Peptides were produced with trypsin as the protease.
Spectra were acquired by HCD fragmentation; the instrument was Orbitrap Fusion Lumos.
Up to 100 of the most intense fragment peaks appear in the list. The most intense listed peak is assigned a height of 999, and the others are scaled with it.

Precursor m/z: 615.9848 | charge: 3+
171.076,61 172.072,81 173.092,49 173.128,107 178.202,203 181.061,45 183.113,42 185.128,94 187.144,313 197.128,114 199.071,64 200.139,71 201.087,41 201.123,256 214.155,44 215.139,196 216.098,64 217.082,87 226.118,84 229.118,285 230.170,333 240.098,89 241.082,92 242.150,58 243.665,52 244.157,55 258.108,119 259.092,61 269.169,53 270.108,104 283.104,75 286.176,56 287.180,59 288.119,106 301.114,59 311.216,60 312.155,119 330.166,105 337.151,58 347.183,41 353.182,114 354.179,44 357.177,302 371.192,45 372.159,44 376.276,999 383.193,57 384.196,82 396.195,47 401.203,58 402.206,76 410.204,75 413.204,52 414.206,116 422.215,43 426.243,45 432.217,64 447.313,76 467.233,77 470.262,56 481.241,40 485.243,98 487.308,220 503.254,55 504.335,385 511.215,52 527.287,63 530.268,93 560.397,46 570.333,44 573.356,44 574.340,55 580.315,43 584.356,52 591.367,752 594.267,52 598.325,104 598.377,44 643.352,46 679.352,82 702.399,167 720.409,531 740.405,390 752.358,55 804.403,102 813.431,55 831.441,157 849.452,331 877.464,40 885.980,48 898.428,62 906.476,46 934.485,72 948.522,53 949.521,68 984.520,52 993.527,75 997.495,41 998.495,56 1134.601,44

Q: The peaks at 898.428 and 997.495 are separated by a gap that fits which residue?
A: The step is 99.067; valine (V) has residue mass 99.068 and matches it.

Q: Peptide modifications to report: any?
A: Yes, as follows: a TMT 6/10/11-plex tag on K15.

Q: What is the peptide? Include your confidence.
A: VEQLGAEGNVEESQK(tmt)
Estimated probability: 99%

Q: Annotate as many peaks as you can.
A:
172.072  internal GN
173.092  internal AE-CO
199.071  internal ES-H2O
201.087  internal AE
201.123  a2
214.155  internal QL-CO
216.098  internal SQ
217.082  internal ES
229.118  b2
230.170  cleaved tag
240.098  internal EQ-H2O
241.082  internal EE-H2O
242.150  internal QL
244.157  y2-NH3²⁺
258.108  internal EQ
259.092  internal EE
283.104  internal EGN-H2O
287.180  y3-H2O²⁺
301.114  internal EGN
353.182  internal EQL-H2O
357.177  b3
371.192  internal EQL
376.276  y1
470.262  b4
487.308  y2-NH3
504.335  y2
527.287  b5
573.356  y3-H2O
574.340  y3-NH3
580.315  b6-H2O
591.367  y3
598.325  b6
702.399  y4-H2O
720.409  y4
831.441  y5-H2O
849.452  y5
898.428  b9
948.522  y6
997.495  b10

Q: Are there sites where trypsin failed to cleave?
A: No.